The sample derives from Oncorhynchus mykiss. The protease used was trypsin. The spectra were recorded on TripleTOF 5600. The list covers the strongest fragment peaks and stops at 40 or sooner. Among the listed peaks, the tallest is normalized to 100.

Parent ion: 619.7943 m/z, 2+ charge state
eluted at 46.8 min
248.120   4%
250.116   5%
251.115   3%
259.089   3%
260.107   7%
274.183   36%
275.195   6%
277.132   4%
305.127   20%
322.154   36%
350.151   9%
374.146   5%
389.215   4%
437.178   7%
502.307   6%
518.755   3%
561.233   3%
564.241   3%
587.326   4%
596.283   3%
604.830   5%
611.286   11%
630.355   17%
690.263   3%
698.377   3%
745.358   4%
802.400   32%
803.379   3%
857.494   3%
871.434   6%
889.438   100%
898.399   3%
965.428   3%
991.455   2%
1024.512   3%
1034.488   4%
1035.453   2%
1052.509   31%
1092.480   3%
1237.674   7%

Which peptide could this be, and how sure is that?
WYSGDQLDVR, very high

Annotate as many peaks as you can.
y2 (274.183) | a2 (322.154) | b2 (350.151) | y3 (389.215) | b3 (437.178) | y4 (502.307) | precursor-NH3^2 (611.286) | y5 (630.355) | y7 (802.400) | y8-H2O (871.434) | y8 (889.438) | y9-H2O (1034.488) | y9 (1052.509)

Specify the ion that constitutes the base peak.
The peak at m/z 889.438 is the ion y8, which here means the last 8 residues (SGDQLDVR), charge 1+.